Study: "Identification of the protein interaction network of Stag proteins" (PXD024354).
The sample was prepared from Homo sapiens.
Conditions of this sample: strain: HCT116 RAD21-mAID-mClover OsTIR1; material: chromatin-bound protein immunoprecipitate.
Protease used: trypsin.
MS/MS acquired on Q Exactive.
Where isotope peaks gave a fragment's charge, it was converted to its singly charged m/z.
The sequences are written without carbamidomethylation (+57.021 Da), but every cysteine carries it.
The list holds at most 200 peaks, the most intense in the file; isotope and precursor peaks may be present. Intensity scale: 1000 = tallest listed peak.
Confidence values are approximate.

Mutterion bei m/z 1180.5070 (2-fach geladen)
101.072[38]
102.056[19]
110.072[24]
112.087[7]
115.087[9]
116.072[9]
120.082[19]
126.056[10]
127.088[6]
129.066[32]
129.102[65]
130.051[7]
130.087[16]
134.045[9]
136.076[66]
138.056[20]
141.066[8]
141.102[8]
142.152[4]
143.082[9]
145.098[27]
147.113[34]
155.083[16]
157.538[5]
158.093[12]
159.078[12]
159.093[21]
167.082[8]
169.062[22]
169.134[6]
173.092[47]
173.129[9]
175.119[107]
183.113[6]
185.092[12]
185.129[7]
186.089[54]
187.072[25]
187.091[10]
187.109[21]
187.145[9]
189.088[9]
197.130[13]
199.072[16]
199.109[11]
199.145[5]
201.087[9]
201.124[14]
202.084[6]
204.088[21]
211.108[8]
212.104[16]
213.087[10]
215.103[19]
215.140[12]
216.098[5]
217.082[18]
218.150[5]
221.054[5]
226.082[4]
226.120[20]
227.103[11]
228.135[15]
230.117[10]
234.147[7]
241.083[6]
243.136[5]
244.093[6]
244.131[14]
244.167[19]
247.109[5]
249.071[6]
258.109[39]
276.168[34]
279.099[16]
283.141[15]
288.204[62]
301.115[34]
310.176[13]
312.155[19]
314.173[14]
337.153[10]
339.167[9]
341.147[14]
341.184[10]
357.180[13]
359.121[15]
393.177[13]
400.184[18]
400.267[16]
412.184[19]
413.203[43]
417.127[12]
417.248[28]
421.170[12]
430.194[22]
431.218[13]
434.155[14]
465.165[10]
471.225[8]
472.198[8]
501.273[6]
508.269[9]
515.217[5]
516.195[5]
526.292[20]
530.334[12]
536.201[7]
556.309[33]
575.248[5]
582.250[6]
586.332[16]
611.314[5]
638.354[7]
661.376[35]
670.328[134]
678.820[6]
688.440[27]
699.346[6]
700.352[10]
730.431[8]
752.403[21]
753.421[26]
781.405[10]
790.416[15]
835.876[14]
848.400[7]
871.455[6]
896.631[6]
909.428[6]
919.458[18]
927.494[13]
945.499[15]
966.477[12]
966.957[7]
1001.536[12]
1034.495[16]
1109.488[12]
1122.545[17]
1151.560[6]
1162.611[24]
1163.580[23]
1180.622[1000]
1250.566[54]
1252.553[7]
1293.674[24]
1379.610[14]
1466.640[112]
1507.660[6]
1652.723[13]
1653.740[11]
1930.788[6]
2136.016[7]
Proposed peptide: TAAGEYDSVSESEDEEMLEIR [99%]
Modified residues: none
Monoisotopic mass: 2359.0009 Da
Bonds covered: 15 of 20
Source protein: GTP-binding protein 4 (GTPBP4, Q9BZE4)
Residues: 461-481
Protein's organism: Homo sapiens
Residues the ladder does not order: T1-A2, G4-E5, Y6-D7, S8-V9, S12-E13
Peak assignments: y1 = 175.119, y2 = 288.204, y3 = 417.248, y4 = 530.334, y5 = 661.376, y6 = 790.416, y7 = 919.458, y8 = 1034.495, y10 = 1250.566, y11 = 1379.610, y12 = 1466.640, y14 = 1652.723, b2 = 173.092, b3 = 244.131, b5 = 430.194, y1-NH3 = 158.093, b2-H2O = 155.083, b3-H2O = 226.120, b4-H2O = 283.141, b5-H2O = 412.184, b6-H2O = 575.248, a2 = 145.098, internal AGE = 258.109, internal GEYD = 465.165, immonium E = 102.056, immonium R-NH3 = 112.087, immonium Y = 136.076